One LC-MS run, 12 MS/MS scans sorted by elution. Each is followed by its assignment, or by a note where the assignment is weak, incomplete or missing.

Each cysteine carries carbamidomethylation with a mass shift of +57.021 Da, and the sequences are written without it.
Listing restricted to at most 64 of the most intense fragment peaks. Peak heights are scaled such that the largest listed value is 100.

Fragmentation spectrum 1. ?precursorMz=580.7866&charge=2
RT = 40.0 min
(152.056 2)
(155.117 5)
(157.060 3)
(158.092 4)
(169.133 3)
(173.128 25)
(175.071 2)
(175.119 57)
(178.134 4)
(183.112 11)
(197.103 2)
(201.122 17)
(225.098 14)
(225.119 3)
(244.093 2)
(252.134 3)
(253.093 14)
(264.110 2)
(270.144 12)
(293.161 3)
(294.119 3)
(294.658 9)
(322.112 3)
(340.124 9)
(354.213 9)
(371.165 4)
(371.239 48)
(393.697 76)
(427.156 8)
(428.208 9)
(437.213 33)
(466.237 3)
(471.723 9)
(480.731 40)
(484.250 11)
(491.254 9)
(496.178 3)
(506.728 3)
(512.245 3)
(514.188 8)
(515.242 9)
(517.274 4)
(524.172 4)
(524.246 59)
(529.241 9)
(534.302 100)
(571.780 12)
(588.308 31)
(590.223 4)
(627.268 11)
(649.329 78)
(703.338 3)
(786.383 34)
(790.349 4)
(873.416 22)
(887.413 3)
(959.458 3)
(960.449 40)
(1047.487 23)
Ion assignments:
ion	m/z
y1 +R	175.119
y3 +PV	371.239
y4 +Y	534.302
y5 +D	649.329
y6 +H	786.383
y6 2+	393.697
y7 +S	873.416
y7 2+	437.213
y8 +S	960.449
y8 2+	480.731
y9 +S	1047.487
y9 2+	524.246
b2 +LS	201.122
b5 +SSH	512.245
b6 +D	627.268
y1-NH3	158.092
y3-NH3	354.213
y4-NH3	517.274
y7-H2O 2+	428.208
y8-H2O 2+	471.723
y9-H2O 2+	515.242
b2-H2O	183.112
b3-H2O	270.144
a2	173.128
a5	484.250
p-H2O 2+	571.780
SS-H2O internal	157.060
SS internal	175.071
SH-CO internal	197.103
SH internal	225.098
HD internal	253.093
SHD-H2O internal	322.112
SHD internal	340.124
SSHD internal	427.156
Candidate sequences:
  LSSSHDYPVR: 0.99

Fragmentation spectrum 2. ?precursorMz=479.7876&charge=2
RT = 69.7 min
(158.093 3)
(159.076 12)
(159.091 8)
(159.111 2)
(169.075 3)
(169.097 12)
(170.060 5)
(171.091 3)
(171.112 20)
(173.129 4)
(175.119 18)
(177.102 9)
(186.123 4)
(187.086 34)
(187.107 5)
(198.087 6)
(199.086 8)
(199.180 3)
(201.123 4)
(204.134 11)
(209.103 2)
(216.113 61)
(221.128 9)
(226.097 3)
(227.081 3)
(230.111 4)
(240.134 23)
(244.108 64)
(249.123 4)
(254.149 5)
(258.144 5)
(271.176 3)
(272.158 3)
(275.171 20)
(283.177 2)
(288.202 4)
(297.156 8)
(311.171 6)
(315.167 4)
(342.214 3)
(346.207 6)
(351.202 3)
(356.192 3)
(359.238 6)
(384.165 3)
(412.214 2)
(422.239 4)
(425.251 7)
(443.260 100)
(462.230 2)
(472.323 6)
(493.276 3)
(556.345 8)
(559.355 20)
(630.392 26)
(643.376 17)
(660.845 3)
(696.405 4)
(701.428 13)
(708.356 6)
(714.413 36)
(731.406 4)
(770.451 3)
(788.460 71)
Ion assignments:
ion	m/z
y1 +R	175.119
y2 +L	288.202
y3 +A	359.238
y4 +L	472.323
y5 +S	559.355
y6 +A	630.392
y7 +A	701.428
y8 +S	788.460
b2 +AV	171.112
b3 +S	258.144
y1-NH3	158.093
y2-NH3	271.176
y3-NH3	342.214
y8-H2O	770.451
b3-H2O	240.134
b4-H2O	311.171
SAA internal	230.111
ASL-H2O internal	254.149
ASL internal	272.158
Candidate sequences:
  AVSAASLALR: 0.99
Apparently also in the isolation window: GWASIPAAGK [z=2] - y2 204.134, b2 244.108, y3 275.171, y4 346.207, y5 443.260, y6 556.345, y7 643.376, y8 714.413

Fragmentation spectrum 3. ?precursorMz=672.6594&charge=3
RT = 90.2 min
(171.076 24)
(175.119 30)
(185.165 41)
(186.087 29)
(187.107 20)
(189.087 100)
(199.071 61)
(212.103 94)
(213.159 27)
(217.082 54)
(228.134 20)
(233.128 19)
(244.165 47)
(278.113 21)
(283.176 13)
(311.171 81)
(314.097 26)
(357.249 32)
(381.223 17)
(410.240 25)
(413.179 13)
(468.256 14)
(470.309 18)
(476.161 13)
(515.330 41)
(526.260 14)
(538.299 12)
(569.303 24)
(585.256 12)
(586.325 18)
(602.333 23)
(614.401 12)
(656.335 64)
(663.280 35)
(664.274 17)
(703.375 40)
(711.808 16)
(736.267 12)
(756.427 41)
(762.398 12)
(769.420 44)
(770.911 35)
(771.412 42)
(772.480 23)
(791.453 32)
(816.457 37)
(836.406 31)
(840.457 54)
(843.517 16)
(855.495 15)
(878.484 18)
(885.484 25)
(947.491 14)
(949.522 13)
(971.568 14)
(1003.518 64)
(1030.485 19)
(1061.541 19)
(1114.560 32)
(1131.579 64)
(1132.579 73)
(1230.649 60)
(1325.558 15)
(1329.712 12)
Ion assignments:
ion	m/z
y2 +PK	244.165
y3 +H	381.223
y4 +S	468.256
y5 +T	569.303
y6 +S	656.335
y7 +L	769.420
y8 +A	840.457
y9 +Y	1003.518
y10 +Q	1131.579
y11 +V	1230.649
y12 +V	1329.712
y14 2+ +PN	770.911
b2 +DT	217.082
b5 +DGS	476.161
y10-NH3	1114.560
y14-NH3 2+	762.398
b2-H2O	199.071
b3-H2O	314.097
a2	189.087
PNV internal	311.171
PNVV internal	410.240
STSH internal	413.179
PNVVQ internal	538.299
y14 2+ iso1	771.412
Candidate sequences:
  DTDGSPNVVQYALSTSHPK: 0.99
Apparently also in the isolation window: LVANMLTGAGIER [z=2] - y1 175.119, b2 213.159, y7 703.375, y8 816.457, y9 947.491, y10 1061.541, y11 1132.579

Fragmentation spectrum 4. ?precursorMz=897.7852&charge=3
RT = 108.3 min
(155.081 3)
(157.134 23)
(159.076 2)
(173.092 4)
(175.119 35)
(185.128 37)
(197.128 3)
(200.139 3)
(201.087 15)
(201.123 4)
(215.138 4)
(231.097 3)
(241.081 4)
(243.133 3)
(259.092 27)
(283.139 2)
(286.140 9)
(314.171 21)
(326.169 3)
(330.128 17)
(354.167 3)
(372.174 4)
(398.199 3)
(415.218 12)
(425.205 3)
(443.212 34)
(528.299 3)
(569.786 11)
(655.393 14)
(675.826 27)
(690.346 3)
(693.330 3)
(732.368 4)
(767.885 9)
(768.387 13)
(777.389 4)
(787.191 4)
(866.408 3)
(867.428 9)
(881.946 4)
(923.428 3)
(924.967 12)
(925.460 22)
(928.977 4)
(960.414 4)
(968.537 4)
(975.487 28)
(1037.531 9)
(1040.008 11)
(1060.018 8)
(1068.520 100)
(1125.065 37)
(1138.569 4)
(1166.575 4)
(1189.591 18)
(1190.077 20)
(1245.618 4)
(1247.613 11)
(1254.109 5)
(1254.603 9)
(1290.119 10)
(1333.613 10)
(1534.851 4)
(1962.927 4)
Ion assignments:
ion	m/z
y1 +R	175.119
y7	867.428
y9 +RD	1138.569
y9 2+	569.786
y11 2+ +PD	675.826
y12 2+ +I	732.368
y13 2+ +A	767.885
y16 2+ +SNI	924.967
y17 2+ +T	975.487
y18 2+ +E	1040.008
y19 2+ +G	1068.520
y20 2+ +I	1125.065
y21 2+ +E	1189.591
y22 2+ +E	1254.109
b2 +LA	185.128
b3 +E	314.171
b4 +E	443.212
y11-NH3	1333.613
y19-NH3 2+	1060.018
b4-H2O	425.205
a2	157.134
a4	415.218
AE-CO internal	173.092
AE internal	201.087
EI-CO internal	215.138
ET internal	231.097
EE-H2O internal	241.081
EI internal	243.133
EE internal	259.092
IPD internal	326.169
AEE internal	330.128
EEI-H2O internal	354.167
EEI internal	372.174
y13 2+ iso1	768.387
y22 2+ iso1	1254.603
Candidate sequences:
  LAEEIGETSNIAIPDRDAMVYLDR: 0.90

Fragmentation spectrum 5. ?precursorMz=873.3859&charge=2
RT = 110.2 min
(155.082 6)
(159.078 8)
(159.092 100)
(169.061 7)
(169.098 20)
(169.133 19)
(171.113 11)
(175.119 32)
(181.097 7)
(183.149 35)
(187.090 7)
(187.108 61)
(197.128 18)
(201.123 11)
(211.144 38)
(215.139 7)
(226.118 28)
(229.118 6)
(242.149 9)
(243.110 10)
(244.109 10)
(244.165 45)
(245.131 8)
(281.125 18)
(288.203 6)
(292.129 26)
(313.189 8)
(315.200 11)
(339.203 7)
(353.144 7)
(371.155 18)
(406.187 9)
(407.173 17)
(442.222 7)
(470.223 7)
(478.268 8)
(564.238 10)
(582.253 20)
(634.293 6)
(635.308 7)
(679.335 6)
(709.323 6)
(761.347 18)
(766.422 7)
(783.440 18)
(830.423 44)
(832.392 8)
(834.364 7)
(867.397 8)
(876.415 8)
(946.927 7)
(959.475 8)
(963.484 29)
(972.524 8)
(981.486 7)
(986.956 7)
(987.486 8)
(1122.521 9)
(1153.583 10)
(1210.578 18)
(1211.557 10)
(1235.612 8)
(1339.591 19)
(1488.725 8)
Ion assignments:
ion	m/z
y2 +PK	244.165
y3 +A	315.200
y4 +Y	478.268
y7 +EME	867.397
y10 +TEI	1210.578
y11 +E	1339.591
b3 +YGW	407.173
immonium W	159.092
Candidate sequences:
  YGWETEIEMEYAPK: 0.90

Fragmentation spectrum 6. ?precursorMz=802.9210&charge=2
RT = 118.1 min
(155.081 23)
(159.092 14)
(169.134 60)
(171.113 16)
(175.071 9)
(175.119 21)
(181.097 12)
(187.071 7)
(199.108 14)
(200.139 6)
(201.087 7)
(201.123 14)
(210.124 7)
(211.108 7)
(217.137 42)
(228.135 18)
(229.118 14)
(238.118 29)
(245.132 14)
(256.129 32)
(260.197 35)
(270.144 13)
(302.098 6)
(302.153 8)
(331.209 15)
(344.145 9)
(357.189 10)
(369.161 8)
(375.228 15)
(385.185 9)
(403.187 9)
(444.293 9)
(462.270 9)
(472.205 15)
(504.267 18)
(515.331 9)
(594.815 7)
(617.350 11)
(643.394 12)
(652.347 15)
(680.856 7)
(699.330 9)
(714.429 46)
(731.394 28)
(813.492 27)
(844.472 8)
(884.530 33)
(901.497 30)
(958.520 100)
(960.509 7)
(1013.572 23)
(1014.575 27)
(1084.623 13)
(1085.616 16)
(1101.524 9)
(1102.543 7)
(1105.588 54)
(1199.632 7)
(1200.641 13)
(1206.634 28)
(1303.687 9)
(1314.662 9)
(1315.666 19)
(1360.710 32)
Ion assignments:
ion	m/z
y2 +IK	260.197
y3 +D	375.228
y4 +E	504.267
y5 +L	617.350
y6 +N	731.394
y7 +I	844.472
y8 +G	901.497
y9 +G	958.520
y10 +F	1105.588
y11 +T	1206.634
y12 +P	1303.687
y12 2+	652.347
y13 +G	1360.710
y13 2+	680.856
b2 +LM	245.132
b3 +G	302.153
y11-H2O 2+	594.815
a2	217.137
GGI internal	228.135
GPT-H2O internal	238.118
GPT internal	256.129
NLED internal	472.205
Candidate sequences:
  LMGPTFGGINLEDIK: 0.99
Apparently also in the isolation window: SSLDDAEAVAQALGVR [z=2] - b2 175.071, y1 175.119, y3 331.209, y4 444.293, y5 515.331, y7 714.429, y8 813.492, y9 884.530, y10 1013.572, y12 1199.632, y13 1314.662

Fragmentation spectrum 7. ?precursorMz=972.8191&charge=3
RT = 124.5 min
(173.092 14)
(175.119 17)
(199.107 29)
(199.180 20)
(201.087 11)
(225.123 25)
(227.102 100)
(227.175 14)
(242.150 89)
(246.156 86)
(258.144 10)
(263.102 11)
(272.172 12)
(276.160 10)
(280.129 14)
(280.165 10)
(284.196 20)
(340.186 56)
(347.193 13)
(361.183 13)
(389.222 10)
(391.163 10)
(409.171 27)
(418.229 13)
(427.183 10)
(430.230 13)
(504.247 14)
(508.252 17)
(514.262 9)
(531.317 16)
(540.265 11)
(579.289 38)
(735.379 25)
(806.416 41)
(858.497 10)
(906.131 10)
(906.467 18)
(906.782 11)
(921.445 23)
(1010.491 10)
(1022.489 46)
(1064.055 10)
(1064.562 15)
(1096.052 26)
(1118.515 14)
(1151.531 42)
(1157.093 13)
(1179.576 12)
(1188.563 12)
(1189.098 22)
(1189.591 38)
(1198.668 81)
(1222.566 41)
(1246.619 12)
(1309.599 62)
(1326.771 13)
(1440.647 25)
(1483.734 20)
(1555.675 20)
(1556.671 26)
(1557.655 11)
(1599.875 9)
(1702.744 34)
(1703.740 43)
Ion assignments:
ion	m/z
y2 +EK	276.160
y3 +A	347.193
y4 +A	418.229
y5 +L	531.317
y8 +IVD	858.497
y12	1198.668
y13 +K	1326.771
y16 +AAM	1599.875
y21 2+	1096.052
y22 2+ +W	1189.098
y25 3+ +PEL	906.131
b2 +EA	201.087
b4 +PE	427.183
b5 +L	540.265
y2-H2O	258.144
y21-CH4SO 2+	1064.055
y22-CH4SO 2+	1157.093
b3-H2O	280.129
b4-H2O	409.171
a2	173.092
y25 3+ iso1	906.467
y21-CH4SO 2+ iso1	1064.562
y22 2+ iso1	1189.591
Candidate sequences:
  EAPELWTEDM[Oxidation]VAAMKPGSVIVDLAAEK: 0.80
  EAPELWTEDMVAAM[Oxidation]KPGSVIVDLAAEK: 0.10
The site of the modification is ambiguous.
Apparently also in the isolation window: LQFDMSAETDAGVAFDAR [z=2] - y1 175.119, b2 242.150, y2 246.156, y3 361.183, b3 389.222, b4 504.247, y4 508.252, y5 579.289, y7 735.379, y8 806.416, y9 921.445, y10 1022.489, y11 1151.531, y12 1222.566, y13 1309.599, y14 1440.647, y15 1555.675, y16 1702.744

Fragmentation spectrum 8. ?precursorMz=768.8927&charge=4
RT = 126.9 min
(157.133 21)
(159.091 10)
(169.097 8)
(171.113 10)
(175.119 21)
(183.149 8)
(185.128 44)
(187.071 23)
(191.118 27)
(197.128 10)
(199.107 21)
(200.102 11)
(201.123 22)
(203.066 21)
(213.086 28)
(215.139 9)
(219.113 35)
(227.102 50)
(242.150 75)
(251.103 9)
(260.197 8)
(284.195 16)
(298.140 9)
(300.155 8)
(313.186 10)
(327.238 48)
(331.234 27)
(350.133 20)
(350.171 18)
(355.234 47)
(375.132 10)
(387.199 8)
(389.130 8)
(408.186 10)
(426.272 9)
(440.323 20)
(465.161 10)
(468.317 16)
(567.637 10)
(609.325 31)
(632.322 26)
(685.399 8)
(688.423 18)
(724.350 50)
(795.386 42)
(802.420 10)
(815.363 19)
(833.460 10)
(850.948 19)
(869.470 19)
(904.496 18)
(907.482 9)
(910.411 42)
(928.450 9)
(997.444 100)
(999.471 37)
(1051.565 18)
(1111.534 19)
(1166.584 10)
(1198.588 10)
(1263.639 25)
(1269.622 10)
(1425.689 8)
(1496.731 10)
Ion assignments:
ion	m/z
y2 +LK	260.197
y3 +A	331.234
y5 +YD	609.325
y6 +D	724.350
y7 +A	795.386
y8 +D	910.411
y9 +S	997.444
b2 +LA	185.128
b3 +G	242.150
b4 +L	355.234
b5 +L	468.317
b16 2+	833.460
b23-NH3 2+	1166.584
a2	157.133
a4	327.238
a5	440.323
GLL internal	284.195
APE internal	298.140
LDA internal	300.155
LAQ internal	313.186
ADY internal	350.133
SDAD internal	389.130
LLAQ internal	426.272
DADY internal	465.161
Candidate sequences:
  LAGLLAQANLAYHTLDAPEISDADYDALK: 0.90
Apparently also in the isolation window: AFVSYVMAGDPDFDTSLELVK [z=3] - b2 219.113, y6 688.423, y8 904.496, y9 1051.565, y11 1263.639

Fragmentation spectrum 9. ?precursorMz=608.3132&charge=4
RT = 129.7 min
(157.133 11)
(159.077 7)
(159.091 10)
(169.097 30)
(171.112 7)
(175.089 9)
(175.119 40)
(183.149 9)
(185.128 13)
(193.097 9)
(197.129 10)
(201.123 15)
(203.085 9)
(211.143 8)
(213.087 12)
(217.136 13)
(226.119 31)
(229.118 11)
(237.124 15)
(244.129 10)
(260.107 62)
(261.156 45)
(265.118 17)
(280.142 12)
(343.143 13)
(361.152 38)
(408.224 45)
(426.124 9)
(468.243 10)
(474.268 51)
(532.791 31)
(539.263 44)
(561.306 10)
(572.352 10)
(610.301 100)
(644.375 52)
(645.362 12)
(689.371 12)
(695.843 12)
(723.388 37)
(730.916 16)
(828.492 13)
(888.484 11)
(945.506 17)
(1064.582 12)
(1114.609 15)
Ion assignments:
ion	m/z
y2 +NK	261.156
y3 +F	408.224
y4 +M	539.263
y5 +A	610.301
y6 +I	723.388
y16 3+	561.306
b2 +MQ	260.107
b3 +T	361.152
y2-NH3	244.129
y19-NH3 2+	945.506
b3-H2O	343.143
AL-CO internal	157.133
PA internal	169.097
AM-CO internal	175.089
AL internal	185.128
ID-CO internal	201.123
AM internal	203.085
DP internal	213.087
AGP internal	226.119
ID internal	229.118
TY-CO internal	237.124
TY internal	265.118
AAH internal	280.142
Candidate sequences:
  MQTYAGPALAAHVIDPAIAMFNK: 0.90

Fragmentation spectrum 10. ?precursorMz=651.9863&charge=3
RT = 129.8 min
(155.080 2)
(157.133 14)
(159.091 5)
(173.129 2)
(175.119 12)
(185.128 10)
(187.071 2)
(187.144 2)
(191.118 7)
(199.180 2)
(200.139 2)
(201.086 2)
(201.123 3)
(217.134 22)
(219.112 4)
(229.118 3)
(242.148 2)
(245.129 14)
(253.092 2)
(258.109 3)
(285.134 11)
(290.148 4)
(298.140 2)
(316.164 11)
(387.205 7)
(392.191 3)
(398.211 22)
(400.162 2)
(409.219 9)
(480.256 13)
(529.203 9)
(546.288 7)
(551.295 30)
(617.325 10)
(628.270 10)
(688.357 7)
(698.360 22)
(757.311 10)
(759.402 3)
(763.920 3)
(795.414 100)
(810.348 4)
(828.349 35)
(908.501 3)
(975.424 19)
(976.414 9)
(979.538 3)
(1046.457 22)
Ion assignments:
ion	m/z
y1 +R	175.119
y3 +FS	409.219
y4 +A	480.256
y5 +A	551.295
y6 +F	698.360
y7 +P	795.414
y7 2+	398.211
y8 +L	908.501
y9 +A	979.538
b2 +FH	285.134
b3 +D	400.162
b4 +E	529.203
b5 +V	628.270
b6 +E	757.311
b7 +A	828.349
b8 +F	975.424
b9 +A	1046.457
y3-NH3	392.191
b7-H2O	810.348
AL-CO internal	157.133
AL internal	185.128
AF-CO internal	191.118
EA internal	201.086
EV-CO internal	201.123
PF-CO internal	217.134
AF internal	219.112
EV internal	229.118
PF internal	245.129
HD internal	253.092
AFA internal	290.148
PFA internal	316.164
PFAA internal	387.205
Candidate sequences:
  FHDEVEAFALPFAAFSR: 0.99

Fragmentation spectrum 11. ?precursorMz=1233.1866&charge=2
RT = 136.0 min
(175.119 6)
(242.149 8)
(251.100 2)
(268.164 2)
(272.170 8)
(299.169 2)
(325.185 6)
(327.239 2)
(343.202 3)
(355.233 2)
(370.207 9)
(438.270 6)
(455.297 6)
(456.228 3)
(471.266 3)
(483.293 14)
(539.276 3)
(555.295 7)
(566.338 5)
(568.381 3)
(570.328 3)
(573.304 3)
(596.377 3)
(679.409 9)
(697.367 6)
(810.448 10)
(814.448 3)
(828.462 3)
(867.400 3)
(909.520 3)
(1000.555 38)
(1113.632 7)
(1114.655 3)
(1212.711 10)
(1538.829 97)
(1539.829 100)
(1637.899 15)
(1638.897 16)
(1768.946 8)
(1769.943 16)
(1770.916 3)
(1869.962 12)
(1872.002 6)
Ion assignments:
ion	m/z
y1 +R	175.119
y2 +P	272.170
y4 +QA	471.266
y5 +V	570.328
y9	1000.555
y10 +I	1113.632
y11 +V	1212.711
y14 +PND	1538.829
y15 +V	1637.899
y16 +M	1768.946
b3 +GAI	242.149
b4 +I	355.233
b6 +GA	483.293
b7 +L	596.377
b9 +TM	828.462
b8-H2O	679.409
b9-H2O	810.448
b10-H2O	909.520
a4	327.239
a6	455.297
a7	568.381
VQA internal	299.169
y14 iso1	1539.829
y15 iso1	1638.897
Candidate sequences:
  GAIIGALTMVPNDVIPYGLVQAPR: 0.99

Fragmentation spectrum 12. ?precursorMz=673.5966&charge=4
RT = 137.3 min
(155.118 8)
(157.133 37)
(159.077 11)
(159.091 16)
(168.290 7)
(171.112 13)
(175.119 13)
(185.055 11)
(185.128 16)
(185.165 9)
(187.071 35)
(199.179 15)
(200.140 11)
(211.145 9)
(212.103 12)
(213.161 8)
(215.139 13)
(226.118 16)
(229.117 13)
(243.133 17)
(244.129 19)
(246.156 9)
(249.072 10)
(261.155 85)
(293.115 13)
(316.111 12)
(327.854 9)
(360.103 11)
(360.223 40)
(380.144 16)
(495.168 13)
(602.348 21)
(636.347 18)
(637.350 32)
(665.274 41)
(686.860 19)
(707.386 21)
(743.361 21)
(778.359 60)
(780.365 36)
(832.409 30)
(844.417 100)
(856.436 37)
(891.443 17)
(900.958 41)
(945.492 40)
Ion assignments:
ion	m/z
y2 +NK	261.155
y3 +V	360.223
y5 +EL	602.348
y7 +DD	832.409
y8 +L	945.492
y12 2+	686.860
y15 2+ +GEE	844.417
y16 2+ +I	900.958
b2 +VA	171.112
b6	665.274
b7 +I	778.359
b8 +L	891.443
y2-NH3	244.129
AD-CO internal	159.077
LV-CO internal	185.165
AD internal	187.071
LV internal	213.161
EI-CO internal	215.139
LD internal	229.117
EI internal	243.133
GEE internal	316.111
DDE internal	360.103
SYE internal	380.144
DSYE internal	495.168
Candidate sequences:
  VADSYEILIGEEADKLLDDELVNK: 0.90

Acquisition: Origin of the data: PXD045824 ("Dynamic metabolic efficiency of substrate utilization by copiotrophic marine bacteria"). Organisms in this study: Alteromonas macleodii and Ruegeria pomeroyi DSS-3. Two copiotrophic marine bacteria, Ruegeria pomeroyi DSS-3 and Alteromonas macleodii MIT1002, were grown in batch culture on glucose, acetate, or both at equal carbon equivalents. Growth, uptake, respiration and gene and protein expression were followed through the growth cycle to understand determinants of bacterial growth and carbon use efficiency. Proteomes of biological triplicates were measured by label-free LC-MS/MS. Conditions of this sample: strain: DSS-3; material: cells; medium: acetate. Peptides were generated by digestion with trypsin. Tandem mass spectra were obtained on Orbitrap Fusion.